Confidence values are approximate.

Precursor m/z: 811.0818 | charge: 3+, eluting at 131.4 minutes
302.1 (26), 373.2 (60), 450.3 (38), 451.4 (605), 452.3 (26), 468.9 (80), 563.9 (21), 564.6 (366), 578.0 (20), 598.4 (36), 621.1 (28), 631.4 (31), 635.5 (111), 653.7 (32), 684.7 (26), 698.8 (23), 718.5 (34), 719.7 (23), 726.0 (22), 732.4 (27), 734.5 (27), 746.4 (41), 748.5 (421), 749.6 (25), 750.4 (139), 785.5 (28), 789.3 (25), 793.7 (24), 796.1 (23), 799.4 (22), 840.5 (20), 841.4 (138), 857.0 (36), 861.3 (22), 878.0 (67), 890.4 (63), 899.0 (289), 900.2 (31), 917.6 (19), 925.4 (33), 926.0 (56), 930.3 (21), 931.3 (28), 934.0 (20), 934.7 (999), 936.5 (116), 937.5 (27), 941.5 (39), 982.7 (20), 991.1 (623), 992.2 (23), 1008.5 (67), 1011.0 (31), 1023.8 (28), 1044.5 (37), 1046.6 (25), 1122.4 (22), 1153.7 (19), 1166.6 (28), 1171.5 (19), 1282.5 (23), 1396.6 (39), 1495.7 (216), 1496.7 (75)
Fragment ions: b5-18 = 450.3, y1 = 451.4, y1 13C = 452.3, y5^2+ = 468.9, y2 = 564.6, b6 = 631.4, y3 = 635.5, b12^2+ = 698.8, y4-18 = 732.4, b7 = 746.4, b13^2+ = 748.5, y4 = 750.4, b14^2+ = 841.4, b8 = 861.3, b15^2+ = 899.0, b16-18^2+ = 925.4, b16^2+ = 934.7, y5 = 936.5, y5 13C = 937.5, b17^2+ = 991.1, b9 = 1008.5, y14^2+ = 1011.0, y15^2+ = 1046.6, b10 = 1122.4, b11 = 1282.5, b12 = 1396.6, b13 = 1495.7, b13 13C = 1496.7
Likeliest peptide: LLLAGYDDFNC[Carbamidomethyl]NVWDALK[TMTpro]
Posterior probability: 0.99
Runners-up: none in contention
Elemental formula: C105[13C]7H168N24[15N]2O32S | Monoisotopic mass: 2430.2214 Da | Bond coverage: 14 of 17 | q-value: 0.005 | Protein match: Guanine nucleotide-binding protein G(I)/G(S)/G(T) subunit beta-1 (Gnb1, P62874) | Residues: 284-301 | Neutral mass: 2430.224 Da | Order not fixed by the main ion series: G5-Y6

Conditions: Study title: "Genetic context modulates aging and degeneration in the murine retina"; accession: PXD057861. The sample was taken from Mus musculus. Proteomics part of a multi-omics study of retinal aging across nine genetically diverse mouse strains (C57BL/6J, 129S1/SvImJ, NZO/HlLtJ, WSB/EiJ, CAST/EiJ, PWK/PhJ, NOD/ShiLtJ, A/J, BALB/cJ) at 4, 12 and 18+ months in both sexes. Retinal samples were randomized into TMTpro 16-plex multiplexes with a pooled carrier channel, so each run mixes strains and ages. Enzyme used for proteolysis: trypsin. The instrument in this experiment was Orbitrap Eclipse; ions were fragmented by CID. Fragments were measured at unit resolution, so match them within 0.5 m/z.